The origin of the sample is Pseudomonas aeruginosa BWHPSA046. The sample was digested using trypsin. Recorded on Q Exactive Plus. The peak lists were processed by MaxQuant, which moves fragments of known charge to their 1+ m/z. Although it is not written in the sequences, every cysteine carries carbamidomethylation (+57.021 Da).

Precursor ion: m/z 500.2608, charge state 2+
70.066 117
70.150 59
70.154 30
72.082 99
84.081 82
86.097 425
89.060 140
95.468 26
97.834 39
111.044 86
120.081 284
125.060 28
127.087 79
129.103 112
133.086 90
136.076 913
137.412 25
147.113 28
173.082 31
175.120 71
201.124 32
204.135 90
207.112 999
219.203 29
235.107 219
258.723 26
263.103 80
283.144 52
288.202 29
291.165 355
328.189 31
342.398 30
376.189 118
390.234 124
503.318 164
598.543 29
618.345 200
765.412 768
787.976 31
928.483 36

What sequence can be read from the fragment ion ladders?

For the precursor at m/z 500.2608 in charge state 2+, the neutral mass is 998.507 Da.

Beginning at water plus a proton (19.018), read the y ions from the C-terminus:
y1 147.113: +128.095 = K
y2 204.135: +57.022 = G
y3 291.165: +87.030 = S
y4 390.234: +99.069 = V
y5 503.318: +113.084 = L/I
y6 618.345: +115.027 = D
y7 765.412: +147.067 = F
y8 928.483: +163.071 = Y
What remains between the final y ion and the whole peptide (MH+)? 71.03 = A

Peptide match AYFDLVSGK; calc. mass 998.507 Da. The ladders do not distinguish L from I.

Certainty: very strong, 99%
Ion assignments: 72.082 Imm-V, 84.081 Imm-K-NH3, 86.097 Imm-L/I, 120.081 Imm-F, 129.103 y1-H2O, 136.076 Imm-Y, 147.113 y1, 204.135 y2, 207.112 a2, 235.107 b2, 263.103 int(FD), 291.165 y3, 376.189 int(FDL), 390.234 y4, 503.318 y5, 618.345 y6, 765.412 y7, 928.483 y8